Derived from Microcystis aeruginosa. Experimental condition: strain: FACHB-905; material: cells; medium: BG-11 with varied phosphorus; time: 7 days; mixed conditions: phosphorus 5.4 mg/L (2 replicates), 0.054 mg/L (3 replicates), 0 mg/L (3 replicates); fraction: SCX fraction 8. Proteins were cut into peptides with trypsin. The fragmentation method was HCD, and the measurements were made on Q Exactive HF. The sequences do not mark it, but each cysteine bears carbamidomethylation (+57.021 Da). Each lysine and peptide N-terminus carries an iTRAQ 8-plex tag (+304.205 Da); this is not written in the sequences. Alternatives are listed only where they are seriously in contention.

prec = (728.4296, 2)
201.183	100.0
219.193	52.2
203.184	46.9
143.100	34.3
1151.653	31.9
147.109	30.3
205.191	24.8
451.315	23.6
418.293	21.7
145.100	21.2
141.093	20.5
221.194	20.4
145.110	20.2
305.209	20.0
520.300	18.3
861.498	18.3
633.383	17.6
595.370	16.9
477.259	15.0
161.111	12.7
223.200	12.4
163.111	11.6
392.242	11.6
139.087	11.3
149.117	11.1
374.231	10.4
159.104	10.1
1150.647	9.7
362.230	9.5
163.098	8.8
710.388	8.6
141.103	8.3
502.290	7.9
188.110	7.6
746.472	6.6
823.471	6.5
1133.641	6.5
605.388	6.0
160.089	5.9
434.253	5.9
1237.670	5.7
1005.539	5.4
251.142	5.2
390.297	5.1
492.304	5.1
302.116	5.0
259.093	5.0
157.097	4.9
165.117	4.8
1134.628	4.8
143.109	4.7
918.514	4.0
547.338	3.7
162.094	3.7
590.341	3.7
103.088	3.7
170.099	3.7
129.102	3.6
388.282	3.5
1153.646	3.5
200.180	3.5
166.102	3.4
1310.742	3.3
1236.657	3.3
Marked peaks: y1 +K at 451.315 | y3 +GS at 595.370 | y4 +D at 710.388 | y5 +L at 823.471 | b1 +S at 392.242 | b2 +Q at 520.300 | b3 +L at 633.383 | b4 +L at 746.472 | b5 +D at 861.498 | b6 +G at 918.514 | b7 +S at 1005.539 | b2-H2O at 502.290 | a2 at 492.304 | a3 at 605.388 | cleaved tag at 305.209
Leading candidate: SQLLDGSK
Assignment confidence: 99%
Theoretical neutral mass: 1454.8554 Da | Intensity explained: 21% | Backbone bonds with an ion: 7 of 7 | Species: Microcystis aeruginosa | Measured neutral mass: 1454.845 Da | Order not shown by the fragments: none